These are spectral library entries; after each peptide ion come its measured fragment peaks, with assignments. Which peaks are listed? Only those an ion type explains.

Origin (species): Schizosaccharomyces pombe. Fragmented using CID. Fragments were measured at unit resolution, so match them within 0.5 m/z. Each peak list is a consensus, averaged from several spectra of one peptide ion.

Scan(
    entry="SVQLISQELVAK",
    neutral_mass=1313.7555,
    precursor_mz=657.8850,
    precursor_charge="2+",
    data={774.40: (100, "y7"), 998.50: (46, "b9"), 1097.60: (45, "b10"), 564.90: (44, "y10^2"), 541.30: (36, "b5"), 887.60: (26, "y8"), 317.20: (26, "y3"), 1168.60: (25, "b11"), 1000.50: (22, "y9"), 555.90: (21, "y10-H2O^2"), 428.30: (20, "b4"), 687.40: (19, "y6"), 430.30: (14, "y4"), 885.30: (14, "b8"), 523.40: (14, "b5-H2O"), 628.40: (12, "b6"), 218.20: (11, "y2"), 559.40: (11, "y5"), 867.40: (9, "b8-H2O")}
)
How sure: 99%

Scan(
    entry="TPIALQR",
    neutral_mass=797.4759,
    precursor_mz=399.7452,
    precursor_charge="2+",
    data={487.30: (100, "y4"), 600.30: (82, "y5"), 349.30: (78, "y6^2"), 416.30: (63, "y3"), 312.20: (30, "b3"), 383.20: (26, "b4"), 303.20: (19, "y2"), 488.30: (17, "y4 isotope"), 199.10: (17, "b2"), 171.20: (12, "a2"), 175.10: (11, "y1")}
)
How sure: 99%

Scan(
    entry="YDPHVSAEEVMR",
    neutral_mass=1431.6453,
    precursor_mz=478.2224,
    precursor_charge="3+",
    data={577.80: (100, "y10^2"), 279.00: (22, "b2"), 251.10: (16, "a2"), 568.90: (12, "y10-H2O^2"), 534.30: (10, "y4"), 405.30: (9, "y3"), 635.50: (9, "y11^2"), 450.30: (8, "b8^2"), 306.30: (7, "y2"), 514.80: (6, "b9^2"), 770.30: (5, "b7"), 663.50: (4, "y5"), 564.40: (3, "b10^2"), 612.20: (3, "b5"), 175.20: (3, "y1"), 920.30: (2, "y8")}
)
How sure: 99%

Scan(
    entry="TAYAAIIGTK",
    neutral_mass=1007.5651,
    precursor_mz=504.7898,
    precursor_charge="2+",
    data={836.40: (100, "y8"), 496.00: (36, "precursor-H2O^2"), 673.60: (30, "y7"), 418.50: (23, "y4"), 602.50: (19, "y6"), 837.50: (16, "y8 isotope"), 173.10: (10, "b2"), 305.20: (8, "y3"), 407.20: (6, "b4"), 531.30: (6, "y5"), 704.40: (5, "b7"), 591.30: (5, "b6"), 336.20: (5, "b3"), 862.30: (4, "b9")}
)
How sure: 99%